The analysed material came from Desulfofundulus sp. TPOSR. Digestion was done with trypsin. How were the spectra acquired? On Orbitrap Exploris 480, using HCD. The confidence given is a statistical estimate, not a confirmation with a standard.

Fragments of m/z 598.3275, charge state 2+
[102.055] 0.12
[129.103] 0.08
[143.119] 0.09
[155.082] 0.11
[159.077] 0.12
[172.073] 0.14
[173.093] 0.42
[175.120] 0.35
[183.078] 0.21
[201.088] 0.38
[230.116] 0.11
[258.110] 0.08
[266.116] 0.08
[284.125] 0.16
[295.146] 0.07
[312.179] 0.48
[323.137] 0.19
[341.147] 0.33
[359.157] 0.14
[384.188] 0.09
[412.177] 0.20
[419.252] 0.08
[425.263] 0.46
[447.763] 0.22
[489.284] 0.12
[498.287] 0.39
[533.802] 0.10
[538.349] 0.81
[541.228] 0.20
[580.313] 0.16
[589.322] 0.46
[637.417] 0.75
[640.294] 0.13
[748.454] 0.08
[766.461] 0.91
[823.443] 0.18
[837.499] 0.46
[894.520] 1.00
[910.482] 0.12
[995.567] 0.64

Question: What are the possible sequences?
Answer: {"EATGAEVLIHR": 0.99}

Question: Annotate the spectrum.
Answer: 175.120 -> y1, 312.179 -> y2, 425.263 -> y3, 538.349 -> y4, 637.417 -> y5, 766.461 -> y6, 837.499 -> y7, 419.252 -> y7^2+, 894.520 -> y8, 447.763 -> y8^2+, 995.567 -> y9, 498.287 -> y9^2+, 533.802 -> y10^2+, 201.088 -> b2, 359.157 -> b4, 748.454 -> y6-H2O, 489.284 -> y9-H2O^2+, 183.078 -> b2-H2O, 284.125 -> b3-H2O, 341.147 -> b4-H2O, 541.228 -> b6-H2O, 640.294 -> b7-H2O, 102.055 -> a1, 173.093 -> a2, 589.322 -> p-H2O^2+, 159.077 -> TG internal, 230.116 -> ATG internal, 258.110 -> GAE internal

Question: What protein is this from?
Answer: Glyoxylase, beta-lactamase superfamily II (SAMN02745219_02307, A0A1M6IEQ9, Desulfofundulus thermosubterraneus), residues 70 to 80.

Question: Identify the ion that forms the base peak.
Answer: mz=894.520; ion=y8; description=the last 8 residues (GAEVLIHR), charge 1+

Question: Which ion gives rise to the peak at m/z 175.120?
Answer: m/z 175.120 is identified as y1, representing the last residue (R), charge 1+.